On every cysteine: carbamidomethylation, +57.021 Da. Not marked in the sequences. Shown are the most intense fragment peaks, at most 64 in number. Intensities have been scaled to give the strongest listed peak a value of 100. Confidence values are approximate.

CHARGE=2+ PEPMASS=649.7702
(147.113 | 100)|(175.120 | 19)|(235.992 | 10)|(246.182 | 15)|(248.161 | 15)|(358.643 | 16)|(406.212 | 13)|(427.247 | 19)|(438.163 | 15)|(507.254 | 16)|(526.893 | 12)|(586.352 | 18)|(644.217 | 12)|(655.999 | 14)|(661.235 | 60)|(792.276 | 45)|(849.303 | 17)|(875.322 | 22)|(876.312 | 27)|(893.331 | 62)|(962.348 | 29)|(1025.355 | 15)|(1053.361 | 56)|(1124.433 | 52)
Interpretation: NCRDDMTCVK
Posterior probability: 95%
Formula: C48H83N17O19S3
Mass error: +3.5 ppm
Bonds covered: 5 of 9
Fragment matches: y1 147.113, y2 246.182, y3 406.212, b7-H2O²⁺ 438.163, y4 507.254, b5-NH3 644.217, b5 661.235, b6 792.276, b7-H2O 875.322, b7 893.331, a8 1025.355, b8 1053.361

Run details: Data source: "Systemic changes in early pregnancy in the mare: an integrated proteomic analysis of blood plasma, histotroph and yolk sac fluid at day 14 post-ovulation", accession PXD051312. Origin (species): Equus caballus. The peptides result from digestion with trypsin. Fragmentation was carried out by HCD.